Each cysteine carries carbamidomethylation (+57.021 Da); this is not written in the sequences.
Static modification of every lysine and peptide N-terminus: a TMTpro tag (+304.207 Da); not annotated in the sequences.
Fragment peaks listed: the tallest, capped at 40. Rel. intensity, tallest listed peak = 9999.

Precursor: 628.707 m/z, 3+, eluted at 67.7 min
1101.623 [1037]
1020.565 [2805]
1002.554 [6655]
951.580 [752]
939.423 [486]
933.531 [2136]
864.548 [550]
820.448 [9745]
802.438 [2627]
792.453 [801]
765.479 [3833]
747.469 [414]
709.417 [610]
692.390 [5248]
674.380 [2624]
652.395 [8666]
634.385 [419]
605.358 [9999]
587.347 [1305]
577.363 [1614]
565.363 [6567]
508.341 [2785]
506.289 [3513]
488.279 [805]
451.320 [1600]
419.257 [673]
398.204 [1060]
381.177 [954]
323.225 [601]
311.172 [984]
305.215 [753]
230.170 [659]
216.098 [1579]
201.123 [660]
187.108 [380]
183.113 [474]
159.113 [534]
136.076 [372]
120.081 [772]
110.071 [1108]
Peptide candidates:
- NSVSQISVLSGGK 99%
Modifications: only the fixed ones | Chemical formula: C69[13C]14H144N18[15N]4O26 | Theoretical neutral mass: 1883.0973 Da | Explained intensity: 91% | Bond coverage: 12 of 12 | Residues whose order the peaks leave open: none
Fragment assignments: 159.113 (internal SV-CO), 183.113 (internal IS-H2O), 187.108 (internal SV), 201.123 (internal IS), 216.098 (internal SQ), 305.215 (cleaved tag), 419.257 (b1), 451.320 (y1), 488.279 (b2-H2O), 506.289 (b2), 508.341 (y2), 565.363 (y3), 577.363 (a3), 587.347 (b3-H2O), 605.358 (b3), 634.385 (y4-H2O), 652.395 (y4), 674.380 (b4-H2O), 692.390 (b4), 747.469 (y5-H2O), 765.479 (y5), 792.453 (a5), 802.438 (b5-H2O), 820.448 (b5), 864.548 (y6), 933.531 (b6), 951.580 (y7), 1002.554 (b7-H2O), 1020.565 (b7), 1101.623 (b8-H2O)

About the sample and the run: Sample source (organism): Rattus norvegicus. Conditions of this sample: material: hippocampus; time: young adult (8 weeks old at start); tmt mix: ethanol gavage and water gavage rats; fraction: 12. Digest: trypsin. The data come from Q Exactive HF.